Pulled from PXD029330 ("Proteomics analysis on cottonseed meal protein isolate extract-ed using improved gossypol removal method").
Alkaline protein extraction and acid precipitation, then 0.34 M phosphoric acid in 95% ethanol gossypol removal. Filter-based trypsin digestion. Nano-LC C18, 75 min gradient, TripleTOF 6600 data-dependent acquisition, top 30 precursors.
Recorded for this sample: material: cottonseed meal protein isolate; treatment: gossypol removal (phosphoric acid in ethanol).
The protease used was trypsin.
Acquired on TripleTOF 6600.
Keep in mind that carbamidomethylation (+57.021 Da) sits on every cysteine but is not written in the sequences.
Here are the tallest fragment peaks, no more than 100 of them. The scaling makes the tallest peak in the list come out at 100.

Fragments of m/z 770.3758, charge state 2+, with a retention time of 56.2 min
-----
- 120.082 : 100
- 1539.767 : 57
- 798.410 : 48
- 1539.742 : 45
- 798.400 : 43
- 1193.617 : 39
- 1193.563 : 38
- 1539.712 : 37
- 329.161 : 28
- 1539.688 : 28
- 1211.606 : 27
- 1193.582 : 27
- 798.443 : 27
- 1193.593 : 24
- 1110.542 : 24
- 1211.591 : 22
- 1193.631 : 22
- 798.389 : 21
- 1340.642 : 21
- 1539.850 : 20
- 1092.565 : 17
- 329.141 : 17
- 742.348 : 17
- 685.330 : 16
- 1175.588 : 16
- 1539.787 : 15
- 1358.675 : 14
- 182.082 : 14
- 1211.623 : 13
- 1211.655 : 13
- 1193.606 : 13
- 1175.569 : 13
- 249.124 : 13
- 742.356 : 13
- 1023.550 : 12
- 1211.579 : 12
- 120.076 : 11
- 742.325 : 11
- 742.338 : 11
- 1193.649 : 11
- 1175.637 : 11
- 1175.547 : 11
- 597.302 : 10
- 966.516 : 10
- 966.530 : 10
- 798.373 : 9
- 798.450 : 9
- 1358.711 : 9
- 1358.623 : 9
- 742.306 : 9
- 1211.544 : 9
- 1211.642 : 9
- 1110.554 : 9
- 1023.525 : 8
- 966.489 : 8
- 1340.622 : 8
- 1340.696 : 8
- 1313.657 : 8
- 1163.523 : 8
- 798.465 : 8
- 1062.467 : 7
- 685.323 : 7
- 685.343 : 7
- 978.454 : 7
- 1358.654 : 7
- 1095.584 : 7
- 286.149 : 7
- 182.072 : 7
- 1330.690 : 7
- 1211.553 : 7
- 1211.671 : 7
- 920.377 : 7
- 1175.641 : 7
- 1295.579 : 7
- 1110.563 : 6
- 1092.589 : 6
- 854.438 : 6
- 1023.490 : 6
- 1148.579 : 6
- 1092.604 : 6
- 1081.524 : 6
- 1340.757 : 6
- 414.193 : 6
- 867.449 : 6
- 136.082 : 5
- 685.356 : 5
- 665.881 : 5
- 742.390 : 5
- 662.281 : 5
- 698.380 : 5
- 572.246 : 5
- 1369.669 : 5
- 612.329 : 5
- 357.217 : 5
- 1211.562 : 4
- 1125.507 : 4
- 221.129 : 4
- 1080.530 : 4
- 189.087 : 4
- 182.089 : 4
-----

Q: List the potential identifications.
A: IGDVYHIPAGSTFY (confidence 0.99)

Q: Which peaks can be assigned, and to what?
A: imm(F) (120.082) | y1 (182.082) | b12-H2O++ (597.302) | y12++ (685.323) | b6 (685.330) | y7 (742.338) | b7 (798.410) | b9 (966.516) | b10 (1023.525) | b11-H2O (1092.565) | b11 (1110.554) | b12-H2O (1193.593) | b12 (1211.606) | b13-H2O (1340.642) | b13 (1358.675) | precursor (1539.742)

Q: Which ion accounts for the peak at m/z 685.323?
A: m/z 685.323 is due to y12++, that is, the last 12 residues (DVYHIPAGSTFY), charge 2+.

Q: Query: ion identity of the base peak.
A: Peak at m/z 120.082, assigned imm(F): the immonium ion of phenylalanine.